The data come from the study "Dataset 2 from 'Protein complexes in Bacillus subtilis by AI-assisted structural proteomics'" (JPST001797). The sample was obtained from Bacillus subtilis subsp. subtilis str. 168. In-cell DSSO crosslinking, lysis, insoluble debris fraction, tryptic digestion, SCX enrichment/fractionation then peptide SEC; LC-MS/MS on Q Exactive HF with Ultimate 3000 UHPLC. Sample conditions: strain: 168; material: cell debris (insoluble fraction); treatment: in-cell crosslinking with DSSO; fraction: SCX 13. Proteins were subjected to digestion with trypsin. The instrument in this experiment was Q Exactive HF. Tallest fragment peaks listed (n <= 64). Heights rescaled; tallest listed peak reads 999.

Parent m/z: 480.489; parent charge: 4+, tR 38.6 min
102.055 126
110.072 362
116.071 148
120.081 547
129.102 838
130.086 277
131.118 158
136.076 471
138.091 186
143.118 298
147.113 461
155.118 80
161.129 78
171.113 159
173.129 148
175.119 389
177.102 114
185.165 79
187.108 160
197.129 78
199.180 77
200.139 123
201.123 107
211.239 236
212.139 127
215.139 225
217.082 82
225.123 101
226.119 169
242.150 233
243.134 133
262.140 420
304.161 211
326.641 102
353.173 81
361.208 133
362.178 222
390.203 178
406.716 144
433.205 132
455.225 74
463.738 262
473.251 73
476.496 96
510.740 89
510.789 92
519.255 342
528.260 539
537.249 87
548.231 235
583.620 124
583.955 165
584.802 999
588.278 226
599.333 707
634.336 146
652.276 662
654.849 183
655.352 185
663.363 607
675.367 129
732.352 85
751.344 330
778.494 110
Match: KM[+15.9949]GFGDVLENHNSLVDK (confidence 99%)
Modifications: oxidation on M2 | Calculated monoisotopic mass: 1917.9255 Da | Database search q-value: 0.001 | From protein: Minor teichoic acid biosynthesis protein GgaB (ggaB, P46918) | Neutral mass: 1917.927 Da
Peak assignments:
y1+: 147.113
y2+: 262.140
y3+: 361.208
y6+: 675.367
y7++: 406.716
y8++: 463.738
y9++: 528.260
y10++: 584.802
y10+++: 390.203
y11++: 634.336
b5+: 537.249
b6+: 652.276
b6++: 326.641
b7+: 751.344
y1-H2O+: 129.102
y1-NH3+: 130.086
y8-NH3++: 455.225
y9-H2O++: 519.255
b2-CH4SO+: 212.139
b5-CH4SO+: 473.251
b6-CH4SO+: 588.278
SL-CO internal: 173.129
SL internal: 201.123
LE-CO internal: 215.139
LE-H2O internal: 225.123
LE internal: 243.134
Imm-E: 102.055
Imm-H: 110.072
Imm-F: 120.081